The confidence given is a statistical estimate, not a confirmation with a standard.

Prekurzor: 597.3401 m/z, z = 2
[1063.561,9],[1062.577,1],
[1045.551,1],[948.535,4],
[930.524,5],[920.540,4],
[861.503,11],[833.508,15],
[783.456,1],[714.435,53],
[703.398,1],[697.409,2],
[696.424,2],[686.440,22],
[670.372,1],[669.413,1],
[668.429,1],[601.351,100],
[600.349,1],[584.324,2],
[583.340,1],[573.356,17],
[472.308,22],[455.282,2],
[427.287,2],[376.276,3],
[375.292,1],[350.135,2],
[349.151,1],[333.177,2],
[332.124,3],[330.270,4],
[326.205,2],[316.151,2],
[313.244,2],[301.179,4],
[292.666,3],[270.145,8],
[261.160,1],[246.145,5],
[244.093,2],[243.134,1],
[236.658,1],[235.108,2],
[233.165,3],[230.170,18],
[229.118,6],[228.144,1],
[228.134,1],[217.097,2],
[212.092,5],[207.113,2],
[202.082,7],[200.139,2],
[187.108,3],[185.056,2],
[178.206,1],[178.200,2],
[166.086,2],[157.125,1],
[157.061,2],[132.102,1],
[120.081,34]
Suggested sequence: K[TMT6plex]NELFSNL, 0.80; [TMT6plex]-KNELFSNL, 0.05
These differ only in where the modification sits.
Neutral mass: 1192.666 Da
Annotated peaks under the best match:
  120.08 imm F
  132.10 y1+
  202.08 internal SN
  207.11 internal FS-CO
  217.10 internal FS-H2O
  228.13 y2-H2O+
  229.12 y2-NH3+
  230.17 tag ion
  233.17 internal LF-CO
  235.11 internal FS
  243.13 internal EL
  244.09 internal NE
  246.15 y2+
  261.16 internal LF
  316.15 y3-NH3+
  330.27 a1+
  333.18 y3+
  349.15 internal FSN
  455.28 b2-NH3+
  472.31 b2+
  573.36 a3+
  583.34 b3-H2O+
  584.32 b3-NH3+
  601.35 b3+
  686.44 a4+
  696.42 b4-H2O+
  697.41 b4-NH3+
  714.44 b4+
  833.51 a5+
  861.50 b5+
  920.54 a6+
  930.52 b6-H2O+
  948.54 b6+
  1045.55 b7-NH3+
  1062.58 b7+

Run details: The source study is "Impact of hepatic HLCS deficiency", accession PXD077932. The sample comes from Mus musculus. Sample conditions: run type: fraction series; material: liver; genotype: Hlcs floxed; time: 24 h fasted; tmt mix: eGFP-injected control and iCre-injected Hlcs liver knockout; fraction: 13. The sample was digested using trypsin. Fragmentation by HCD; spectra measured on Orbitrap Fusion Lumos.